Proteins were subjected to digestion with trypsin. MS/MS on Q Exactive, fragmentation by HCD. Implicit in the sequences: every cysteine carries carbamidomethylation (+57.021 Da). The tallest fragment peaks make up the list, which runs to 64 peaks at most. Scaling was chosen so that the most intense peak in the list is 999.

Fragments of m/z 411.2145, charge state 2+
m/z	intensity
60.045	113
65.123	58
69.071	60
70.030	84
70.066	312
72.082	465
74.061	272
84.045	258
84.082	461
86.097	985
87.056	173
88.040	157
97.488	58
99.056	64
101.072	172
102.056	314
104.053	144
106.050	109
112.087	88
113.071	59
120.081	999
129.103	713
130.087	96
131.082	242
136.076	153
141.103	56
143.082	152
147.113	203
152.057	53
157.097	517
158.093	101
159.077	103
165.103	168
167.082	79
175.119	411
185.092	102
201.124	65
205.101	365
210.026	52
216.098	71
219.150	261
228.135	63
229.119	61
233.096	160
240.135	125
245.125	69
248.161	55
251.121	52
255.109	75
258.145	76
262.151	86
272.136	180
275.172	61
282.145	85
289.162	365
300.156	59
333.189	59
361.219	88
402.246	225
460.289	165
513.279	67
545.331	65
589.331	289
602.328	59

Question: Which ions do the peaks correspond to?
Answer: 175.119 [y1 +R]; 262.151 [y2 +S]; 361.219 [y3 +V]; 460.289 [y4 +V]; 589.331 [y5 +E]; 233.096 [b2 +TM]; 158.093 [y1-17]; 245.125 [y2-17]; 74.061 [a1]; 205.101 [a2]; 60.045 [imm. S]; 72.082 [imm. V]; 84.045 [imm. E-18]; 102.056 [imm. E]; 104.053 [imm. M]; 112.087 [imm. R-17]

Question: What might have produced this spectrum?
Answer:
1. TMEVVSR (confidence 98%)

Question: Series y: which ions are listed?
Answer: y1, y2, y3, y4 and y5.